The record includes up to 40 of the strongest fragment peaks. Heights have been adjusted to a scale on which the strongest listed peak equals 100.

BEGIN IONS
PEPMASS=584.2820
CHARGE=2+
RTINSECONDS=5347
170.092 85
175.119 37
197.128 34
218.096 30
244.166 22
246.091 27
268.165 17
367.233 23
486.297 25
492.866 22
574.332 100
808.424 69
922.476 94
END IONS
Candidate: NMNSFSAIQR 0.90
Modified residues: none | Molecular formula: C48H78N16O16S | Precursor error: -0.7 ppm | Matched intensity: 61% | Backbone bonds with an ion: 4 of 9 | Observed mass: 1166.549 Da | Order taken from the database: N1-M2, S4-F5, S6-Q9
Peak assignments: 175.119 y1 | 218.096 a2 | 246.091 b2 | 574.332 y5 | 808.424 y7 | 922.476 y8

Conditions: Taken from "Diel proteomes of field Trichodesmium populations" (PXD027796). Sample details: organism: Trichodesmium; material: colonies of mixed morphology; setting: open ocean surface, subtropical Atlantic; extract: SDS protein extract, tryptic digest. The peptides come from proteins digested with trypsin. Spectra were acquired on Q Exactive HF.